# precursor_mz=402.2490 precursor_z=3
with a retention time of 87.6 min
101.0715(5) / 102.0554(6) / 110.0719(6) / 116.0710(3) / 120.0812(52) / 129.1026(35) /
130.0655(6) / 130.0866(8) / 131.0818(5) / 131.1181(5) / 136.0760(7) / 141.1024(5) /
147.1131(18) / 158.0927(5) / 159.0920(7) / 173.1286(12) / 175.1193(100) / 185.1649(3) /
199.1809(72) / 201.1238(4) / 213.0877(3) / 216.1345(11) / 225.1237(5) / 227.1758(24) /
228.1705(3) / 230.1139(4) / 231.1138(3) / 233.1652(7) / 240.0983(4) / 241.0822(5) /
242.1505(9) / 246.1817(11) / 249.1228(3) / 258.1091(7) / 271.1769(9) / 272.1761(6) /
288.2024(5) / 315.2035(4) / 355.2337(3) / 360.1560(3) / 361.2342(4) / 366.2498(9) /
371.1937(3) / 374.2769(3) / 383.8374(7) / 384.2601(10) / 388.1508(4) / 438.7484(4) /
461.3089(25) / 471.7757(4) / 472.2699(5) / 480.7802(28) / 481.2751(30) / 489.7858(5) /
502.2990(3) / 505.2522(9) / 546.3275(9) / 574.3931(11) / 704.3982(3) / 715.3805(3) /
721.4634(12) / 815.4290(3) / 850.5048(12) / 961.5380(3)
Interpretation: IIQEFLSKVK
ID confidence: 0.99
Chemical formula: C57H97N13O15
Matched intensity: 62%
Backbone bonds with an ion: 9 of 9
Protein: DNA mismatch repair protein Msh2 (MSH2, P43246)
Protein's organism: Homo sapiens
Precursor neutral mass: 1203.725 Da
Ions assigned:
ion	m/z
a2+	199.1809
imm F	120.0812
y1-H2O+	129.1026
y8-NH3++	481.2751
y8-H2O++	480.7802
y4+	461.3089
b2+	227.1758
y1+	147.1131
internal LS-CO	173.1286
y7+	850.5048
y6+	721.4634
internal SK	216.1345
y5+	574.3931
y2+	246.1817
y9++	546.3275
internal IQ	242.1505
y1-NH3+	130.0866
internal QE	258.1091
imm E	102.0554
y8++	489.7858
imm Q	101.0715
internal QE-CO	230.1139
internal LS	201.1238
internal SKV	315.2035
y6++	361.2342
internal QE-H2O	240.0983
y3+	374.2769
internal IQE	371.1937
b3+	355.2337
y8-NH3+	961.5380
y2-H2O+	228.1705

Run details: The biological source of the sample is Homo sapiens. The sample: strain: K562; material: cytoplasmic fraction; extract: total protein; method: nanoLC-MS/MS Q Exactive Plus, data-dependent. Cleavage enzyme: trypsin. The data were collected using HCD fragmentation.